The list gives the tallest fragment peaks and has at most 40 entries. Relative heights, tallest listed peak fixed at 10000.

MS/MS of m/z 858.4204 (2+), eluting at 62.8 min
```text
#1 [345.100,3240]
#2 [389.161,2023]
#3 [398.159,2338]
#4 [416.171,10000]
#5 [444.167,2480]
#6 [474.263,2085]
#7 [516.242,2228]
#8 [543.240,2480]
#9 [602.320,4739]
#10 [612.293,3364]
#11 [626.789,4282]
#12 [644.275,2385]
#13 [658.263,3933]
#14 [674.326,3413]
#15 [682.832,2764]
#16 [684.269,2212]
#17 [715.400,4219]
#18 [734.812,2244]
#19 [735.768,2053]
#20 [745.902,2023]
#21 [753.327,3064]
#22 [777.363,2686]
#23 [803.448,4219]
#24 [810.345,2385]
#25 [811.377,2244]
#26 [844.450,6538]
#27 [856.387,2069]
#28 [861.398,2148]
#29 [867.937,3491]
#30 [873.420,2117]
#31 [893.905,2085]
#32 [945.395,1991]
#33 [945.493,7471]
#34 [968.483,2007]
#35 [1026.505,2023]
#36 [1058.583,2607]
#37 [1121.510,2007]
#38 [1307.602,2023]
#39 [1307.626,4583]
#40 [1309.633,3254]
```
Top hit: N(deam)GDGVVDITELQEGLR
Estimated probability: 0.98
Mods: deamidation on N1
Elemental formula: C71H118N20O29
Monoisotopic mass: 1714.8374 Da
Precursor error: -6.5 ppm
Cleavages seen: 9 of 15
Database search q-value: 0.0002
Neutral mass: 1714.826 Da
Labelled peaks: 345.10 is b4, 444.17 is b5, 474.26 is y4, 543.24 is b6, 602.32 is y5, 658.26 is b7, 715.40 is y6, 753.33 is b8-H2O, 844.45 is y7, 945.49 is y8, 1058.58 is y9

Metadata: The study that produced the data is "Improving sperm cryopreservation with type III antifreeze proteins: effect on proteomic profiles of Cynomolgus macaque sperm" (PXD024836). Recorded for this sample: organism: Macaca fascicularis; material: sperm. The protease used was trypsin. Instrument = timsTOF Pro.